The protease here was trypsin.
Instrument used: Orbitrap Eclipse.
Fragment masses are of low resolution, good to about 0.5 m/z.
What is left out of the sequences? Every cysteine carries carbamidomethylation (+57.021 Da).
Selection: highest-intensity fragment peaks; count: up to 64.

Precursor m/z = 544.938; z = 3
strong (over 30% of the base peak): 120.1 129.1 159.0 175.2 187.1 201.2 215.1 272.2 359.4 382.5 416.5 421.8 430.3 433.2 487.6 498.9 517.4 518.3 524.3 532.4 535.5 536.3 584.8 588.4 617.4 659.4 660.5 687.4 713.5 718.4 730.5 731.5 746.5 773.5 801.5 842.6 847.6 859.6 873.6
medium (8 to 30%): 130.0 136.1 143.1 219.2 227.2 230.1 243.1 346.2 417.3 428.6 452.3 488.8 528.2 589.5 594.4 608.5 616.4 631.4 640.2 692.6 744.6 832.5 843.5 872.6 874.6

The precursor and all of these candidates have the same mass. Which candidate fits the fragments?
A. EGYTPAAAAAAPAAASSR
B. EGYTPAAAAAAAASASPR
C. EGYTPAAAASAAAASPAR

B. Matched b and y ions: 7 for A, 14 for B and 7 for C.

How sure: 0.99
Annotated peaks:
517.4 y5
187.1 b2
659.4 y7
588.4 y6
159.0 a2
730.5 y8
518.3 y5 iso1
801.5 y9
660.5 y7 iso1
430.3 y4
175.2 y1
272.2 y2
731.5 y8 iso1
359.4 y3
136.1 Y immonium
589.5 y6 iso1
452.3 b10 2+
832.5 b9
872.6 y10